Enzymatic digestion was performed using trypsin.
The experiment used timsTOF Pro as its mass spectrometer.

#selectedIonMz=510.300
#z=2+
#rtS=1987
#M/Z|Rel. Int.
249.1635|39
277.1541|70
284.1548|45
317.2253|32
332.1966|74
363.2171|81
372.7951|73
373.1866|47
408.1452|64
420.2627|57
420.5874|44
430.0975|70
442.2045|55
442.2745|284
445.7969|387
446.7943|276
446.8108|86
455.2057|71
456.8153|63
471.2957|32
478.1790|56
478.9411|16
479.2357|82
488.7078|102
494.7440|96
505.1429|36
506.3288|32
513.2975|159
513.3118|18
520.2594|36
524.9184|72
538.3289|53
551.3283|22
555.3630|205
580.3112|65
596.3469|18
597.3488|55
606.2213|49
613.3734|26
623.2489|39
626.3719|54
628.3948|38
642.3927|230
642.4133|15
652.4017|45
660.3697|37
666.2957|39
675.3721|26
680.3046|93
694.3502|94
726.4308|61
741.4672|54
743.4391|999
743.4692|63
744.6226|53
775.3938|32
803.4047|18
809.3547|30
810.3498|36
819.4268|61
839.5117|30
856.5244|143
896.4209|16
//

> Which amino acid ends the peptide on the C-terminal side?
R (arginine).

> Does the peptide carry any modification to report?
The answer is no.

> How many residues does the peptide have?
9 residues long.

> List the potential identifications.
YLTSLGPIR [0.99]

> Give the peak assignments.
* 277.1541 = b2
* 363.2171 = y7-H2O++
* 442.2745 = y4
* 538.3289 = y5-NH3
* 555.3630 = y5
* 642.3927 = y6
* 743.4391 = y7
* 856.5244 = y8

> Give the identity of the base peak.
What appears at m/z 743.4391 is y7, namely the last 7 residues (TSLGPIR), charge 1+.

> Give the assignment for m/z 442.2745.
The peak at m/z 442.2745 is assigned to y4, which represents the last 4 residues (GPIR), charge 1+.